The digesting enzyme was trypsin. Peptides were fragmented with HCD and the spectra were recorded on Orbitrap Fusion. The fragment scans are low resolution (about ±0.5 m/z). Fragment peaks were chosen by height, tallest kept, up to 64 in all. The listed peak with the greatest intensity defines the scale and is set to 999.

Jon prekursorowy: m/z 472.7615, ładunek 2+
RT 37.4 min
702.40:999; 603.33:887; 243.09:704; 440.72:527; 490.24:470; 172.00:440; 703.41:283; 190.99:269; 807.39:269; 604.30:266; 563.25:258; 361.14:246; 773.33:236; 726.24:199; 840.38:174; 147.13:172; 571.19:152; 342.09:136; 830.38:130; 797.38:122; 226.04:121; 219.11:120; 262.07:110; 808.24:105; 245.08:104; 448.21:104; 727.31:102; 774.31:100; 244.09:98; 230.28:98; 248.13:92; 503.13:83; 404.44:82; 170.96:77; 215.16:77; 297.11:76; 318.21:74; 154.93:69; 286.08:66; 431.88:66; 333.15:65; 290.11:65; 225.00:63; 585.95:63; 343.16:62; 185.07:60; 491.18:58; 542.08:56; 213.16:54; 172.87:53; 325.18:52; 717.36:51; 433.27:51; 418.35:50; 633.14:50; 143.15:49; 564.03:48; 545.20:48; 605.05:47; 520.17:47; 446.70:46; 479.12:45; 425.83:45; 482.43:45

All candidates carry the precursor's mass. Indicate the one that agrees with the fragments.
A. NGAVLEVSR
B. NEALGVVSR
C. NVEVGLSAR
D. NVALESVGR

NGAVLEVSR, labeled A.

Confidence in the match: high
Ions assigned: 154.93 b2-NH3 | 172.00 b2 | 215.16 a3 | 225.00 b3-H2O | 226.04 b3-NH3 | 243.09 b3 | 245.08 y2-NH3 | 262.07 y2 | 325.18 b4-NH3 | 342.09 b4 | 361.14 y3 | 490.24 y4 | 491.18 y4 M+1 | 603.33 y5 | 604.30 y5 M+1 | 702.40 y6 | 703.41 y6 M+1 | 773.33 y7 | 774.31 y7 M+1 | 830.38 y8